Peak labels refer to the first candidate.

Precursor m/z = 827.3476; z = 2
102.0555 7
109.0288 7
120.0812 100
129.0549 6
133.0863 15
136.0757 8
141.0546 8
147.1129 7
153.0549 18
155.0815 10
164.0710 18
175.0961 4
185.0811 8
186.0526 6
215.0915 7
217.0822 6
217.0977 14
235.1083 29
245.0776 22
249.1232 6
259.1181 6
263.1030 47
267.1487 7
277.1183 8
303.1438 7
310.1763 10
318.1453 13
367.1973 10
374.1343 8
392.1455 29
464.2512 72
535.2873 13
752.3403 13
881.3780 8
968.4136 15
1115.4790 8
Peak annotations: y1 147.11, y2 310.18, y3 367.20, y4 464.25, y5 535.29, y7 752.34, y8 881.38, y9 968.41, y10 1115.48, b2 263.10, b3 392.15, b3-H2O 374.13, a2 235.11, internal PG 155.08, internal SQ(deam) 217.08, internal DE 245.08, internal EF-CO 249.12, internal EF 277.12, internal PGY 318.15, imm(E) 102.06, imm(F) 120.08, imm(Y) 136.08
Sequence: FDEFFSQ(deam)GC(cam)APGYK, near certain, 99%
PTMs: deamidation on Q7 and carbamidomethylation on C9
Chemical formula: C76H100N16O24S
Bond coverage: 11 of 13
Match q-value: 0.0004
Order not shown by the fragments: F1-D2, G8-C9

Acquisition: The sample under study is from Rattus norvegicus. Experimental condition: method: nanoLC-MS/MS, data-dependent acquisition, label-free. The proteins were cleaved with trypsin.